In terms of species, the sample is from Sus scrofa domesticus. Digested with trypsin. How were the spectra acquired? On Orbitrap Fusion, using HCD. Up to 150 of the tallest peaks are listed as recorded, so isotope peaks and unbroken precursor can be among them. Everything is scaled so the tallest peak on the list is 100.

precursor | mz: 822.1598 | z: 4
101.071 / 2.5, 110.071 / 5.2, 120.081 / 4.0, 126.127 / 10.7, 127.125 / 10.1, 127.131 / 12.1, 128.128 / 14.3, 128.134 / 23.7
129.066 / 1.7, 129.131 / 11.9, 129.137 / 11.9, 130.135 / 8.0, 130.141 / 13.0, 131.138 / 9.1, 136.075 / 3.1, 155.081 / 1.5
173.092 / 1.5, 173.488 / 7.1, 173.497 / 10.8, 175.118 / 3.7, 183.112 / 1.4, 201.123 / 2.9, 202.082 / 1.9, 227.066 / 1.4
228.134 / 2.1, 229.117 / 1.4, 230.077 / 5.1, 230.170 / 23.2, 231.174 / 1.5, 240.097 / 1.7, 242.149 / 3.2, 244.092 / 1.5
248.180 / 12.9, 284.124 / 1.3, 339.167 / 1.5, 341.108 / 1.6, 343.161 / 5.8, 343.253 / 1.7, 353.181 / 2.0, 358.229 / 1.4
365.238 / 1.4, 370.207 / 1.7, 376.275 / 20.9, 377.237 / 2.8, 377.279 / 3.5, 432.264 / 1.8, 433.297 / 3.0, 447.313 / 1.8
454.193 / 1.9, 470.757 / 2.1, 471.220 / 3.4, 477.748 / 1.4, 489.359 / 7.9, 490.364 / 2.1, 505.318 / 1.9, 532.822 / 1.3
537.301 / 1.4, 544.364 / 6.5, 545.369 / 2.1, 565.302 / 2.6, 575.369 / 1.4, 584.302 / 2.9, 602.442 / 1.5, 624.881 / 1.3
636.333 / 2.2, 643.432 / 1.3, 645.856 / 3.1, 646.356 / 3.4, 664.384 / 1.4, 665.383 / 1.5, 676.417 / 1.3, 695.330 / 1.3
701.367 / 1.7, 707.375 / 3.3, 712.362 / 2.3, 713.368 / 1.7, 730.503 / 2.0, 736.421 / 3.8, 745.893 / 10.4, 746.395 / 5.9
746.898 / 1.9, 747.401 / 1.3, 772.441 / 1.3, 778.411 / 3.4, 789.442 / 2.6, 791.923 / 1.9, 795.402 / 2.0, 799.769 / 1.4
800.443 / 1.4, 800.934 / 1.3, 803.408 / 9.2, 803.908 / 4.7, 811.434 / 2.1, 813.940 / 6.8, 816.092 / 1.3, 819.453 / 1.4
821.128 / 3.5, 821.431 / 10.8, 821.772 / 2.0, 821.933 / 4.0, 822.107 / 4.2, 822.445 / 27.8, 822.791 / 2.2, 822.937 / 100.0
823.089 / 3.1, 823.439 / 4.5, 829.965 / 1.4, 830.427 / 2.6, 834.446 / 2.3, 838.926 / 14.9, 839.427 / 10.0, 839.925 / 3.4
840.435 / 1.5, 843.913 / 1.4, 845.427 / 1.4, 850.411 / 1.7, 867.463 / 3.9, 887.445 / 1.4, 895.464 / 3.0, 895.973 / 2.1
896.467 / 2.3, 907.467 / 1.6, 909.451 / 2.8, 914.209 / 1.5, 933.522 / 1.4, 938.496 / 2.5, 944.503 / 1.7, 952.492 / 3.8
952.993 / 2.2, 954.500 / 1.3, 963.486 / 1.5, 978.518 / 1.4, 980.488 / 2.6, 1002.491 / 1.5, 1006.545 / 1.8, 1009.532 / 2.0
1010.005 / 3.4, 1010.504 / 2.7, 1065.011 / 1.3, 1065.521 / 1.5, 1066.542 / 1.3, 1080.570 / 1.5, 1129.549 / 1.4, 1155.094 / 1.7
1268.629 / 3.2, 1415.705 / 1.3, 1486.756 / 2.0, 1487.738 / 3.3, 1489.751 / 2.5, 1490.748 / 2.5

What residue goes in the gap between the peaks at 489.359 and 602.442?
Observed 113.083, residue mass 113.084, matched to leucine or isoleucine (L/I).

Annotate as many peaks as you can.
376.275 y1; 489.359 y2; 602.442 y3; 730.503 y4; 645.856 y8++; 745.893 y10++; 803.408 y11++; 838.926 y12++; 895.464 y13++; 952.492 y14++; 1010.005 y15++; 230.077 b2; 343.161 b3; 471.220 b4; 584.302 b5; 712.362 b6; 811.434 b7; 701.367 y9-H2O++; 1129.549 y17-H2O++; 454.193 b4-NH3; 695.330 b6-NH3; 202.082 a2; 370.207 internal QLQ; 101.071 Imm-Q; 230.170 whole tag; 126.127 reporter ion; 127.125 reporter ion; 127.131 reporter ion; 128.128 reporter ion; 128.134 reporter ion; 129.131 reporter ion; 129.137 reporter ion; 130.135 reporter ion; 130.141 reporter ion; 131.138 reporter ion; 231.174 whole tag isotope; 377.279 y1 isotope; 490.364 y2 isotope; 646.356 y8++ isotope; 713.368 b6 isotope; 746.395 y10++ isotope; 746.898 y10++ 2nd isotope; 747.401 y10++ 3rd isotope; 803.908 y11++ isotope; 839.427 y12++ isotope; 839.925 y12++ 2nd isotope; 895.973 y13++ isotope; 896.467 y13++ 2nd isotope; 952.993 y14++ isotope; 1010.504 y15++ isotope

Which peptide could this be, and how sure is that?
#1 NDLQLQVQAEQDNLADAEERC(cam)DQLIK(tmt) | firm